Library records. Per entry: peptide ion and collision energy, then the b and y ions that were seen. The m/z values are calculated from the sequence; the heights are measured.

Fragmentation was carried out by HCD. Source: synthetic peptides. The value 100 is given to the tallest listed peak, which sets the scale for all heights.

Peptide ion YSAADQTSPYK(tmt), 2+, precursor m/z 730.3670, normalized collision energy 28
(251.103,5%) "b2"
(322.140,8%) "b3"
(376.276,15%) "y1"
(393.177,8%) "b4"
(508.204,11%) "b5"
(539.339,4%) "y2"
(605.319,3%) "y9²⁺"
(636.262,7%) "b6"
(636.392,100%) "y3"
(648.835,2%) "y10²⁺"
(723.424,62%) "y4"
(737.310,7%) "b7"
(824.342,3%) "b8"
(824.472,35%) "y5"
(952.530,12%) "y6"
(1067.557,12%) "y7"
(1084.458,1%) "b10"
(1138.594,4%) "y8"

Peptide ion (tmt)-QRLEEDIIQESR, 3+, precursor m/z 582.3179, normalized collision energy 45
(175.119,23%) "y1"
(257.669,9%) "b2²⁺"
(262.151,40%) "y2"
(314.211,1%) "b3²⁺"
(358.229,9%) "b1"
(378.732,7%) "b4²⁺"
(391.194,5%) "y3"
(443.253,8%) "b5²⁺"
(500.767,100%) "b6²⁺"
(514.330,1%) "b2"
(519.252,14%) "y4"
(557.309,11%) "b7²⁺"
(613.851,3%) "b8²⁺"
(632.336,14%) "y5"
(677.880,2%) "b9²⁺"
(745.420,14%) "y6"
(756.457,2%) "b4"
(860.447,5%) "y7"
(885.499,2%) "b5"
(989.490,4%) "y8"
(1000.526,23%) "b6"
(1113.610,4%) "b7"
(1118.532,3%) "y9"
(1226.694,1%) "b8"
(1231.616,3%) "y10"

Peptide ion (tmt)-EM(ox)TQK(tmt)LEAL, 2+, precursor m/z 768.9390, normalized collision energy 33
(132.102,1%) "y1"
(203.139,1%) "y2"
(359.213,34%) "b1"
(506.248,7%) "b2"
(546.810,25%) "b5²⁺"
(603.352,29%) "b6²⁺"
(607.296,4%) "b3"
(667.873,100%) "b7²⁺"
(703.392,59%) "b8²⁺"
(735.354,5%) "b4"
(802.524,9%) "y5"
(930.582,12%) "y6"
(1031.630,8%) "y7"
(1178.665,4%) "y8"

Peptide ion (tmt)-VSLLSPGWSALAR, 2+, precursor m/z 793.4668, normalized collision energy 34
(175.119,51%) "y1"
(246.156,7%) "y2"
(329.239,100%) "b1"
(359.240,5%) "y3"
(416.271,55%) "b2"
(430.277,6%) "y4"
(517.309,6%) "y5"
(529.355,51%) "b3"
(642.439,49%) "b4"
(703.389,2%) "y6"
(729.471,50%) "b5"
(760.410,3%) "y7"
(857.463,31%) "y8"
(883.545,8%) "b7"
(944.495,24%) "y9"
(1057.579,16%) "y10"
(1069.624,3%) "b8"
(1156.656,2%) "b9"
(1170.663,7%) "y11"
(1227.693,4%) "b10"
(1257.695,22%) "y12"
(1340.778,1%) "b11"
(1411.815,1%) "b12"

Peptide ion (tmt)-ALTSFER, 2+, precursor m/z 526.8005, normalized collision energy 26
(175.119,100%) "y1"
(301.207,17%) "b1"
(414.291,15%) "b2"
(515.339,14%) "b3"
(538.262,7%) "y4"
(602.371,27%) "b4"
(639.310,10%) "y5"
(749.440,33%) "b5"
(752.394,22%) "y6"
(878.482,87%) "b6"

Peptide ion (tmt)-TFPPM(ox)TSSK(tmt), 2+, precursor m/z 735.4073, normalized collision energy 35
(331.218,94%) "b1"
(376.276,24%) "y1"
(448.241,6%) "y6²⁺"
(463.308,19%) "y2"
(478.286,100%) "b2"
(496.768,26%) "y7²⁺"
(550.340,36%) "y3"
(570.302,2%) "y8²⁺"
(575.339,6%) "b3"
(651.387,19%) "y4"
(798.423,2%) "y5"
(819.427,2%) "b5"
(895.476,7%) "y6"
(992.528,17%) "y7"
(1139.597,2%) "y8"

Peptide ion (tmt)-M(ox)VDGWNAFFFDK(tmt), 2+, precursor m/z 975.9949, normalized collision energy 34
(376.276,100%) "y1"
(377.206,16%) "b1"
(476.274,7%) "b2"
(491.303,17%) "y2"
(591.301,25%) "b3"
(638.371,20%) "y3"
(648.322,4%) "b4"
(785.440,21%) "y4"
(834.402,5%) "b5"
(932.508,15%) "y5"
(948.445,5%) "b6"
(1003.545,10%) "y6"
(1019.482,5%) "b7"
(1117.588,10%) "y7"
(1166.550,2%) "b8"
(1303.667,2%) "y8"
(1313.619,2%) "b9"
(1360.689,19%) "y9"
(1475.716,3%) "y10"
(1574.784,2%) "y11"

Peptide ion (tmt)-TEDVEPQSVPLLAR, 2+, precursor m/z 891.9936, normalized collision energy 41
(175.119,38%) "y1"
(246.156,7%) "y2"
(331.218,15%) "b1"
(359.240,5%) "y3"
(460.260,15%) "b2"
(472.324,2%) "y4"
(569.377,26%) "y5"
(575.287,100%) "b3"
(668.445,7%) "y6"
(674.356,25%) "b4"
(755.477,6%) "y7"
(803.398,70%) "b5"
(883.536,3%) "y8"
(900.451,2%) "b6"
(980.589,45%) "y9"
(1028.510,6%) "b7"
(1109.631,5%) "y10"
(1115.542,6%) "b8"
(1208.700,16%) "y11"
(1214.610,2%) "b9"
(1323.727,4%) "y12"
(1452.769,3%) "y13"

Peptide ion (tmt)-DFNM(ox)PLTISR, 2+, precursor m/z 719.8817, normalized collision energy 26
(175.119,68%) "y1"
(262.151,16%) "y2"
(345.197,100%) "b1"
(375.235,10%) "y3"
(476.283,13%) "y4"
(492.266,29%) "b2"
(606.308,39%) "b3"
(686.420,65%) "y6"
(753.344,65%) "b4"
(833.455,13%) "y7"
(947.498,16%) "y8"
(963.481,23%) "b6"
(1064.528,19%) "b7"
(1094.566,39%) "y9"
(1177.612,13%) "b8"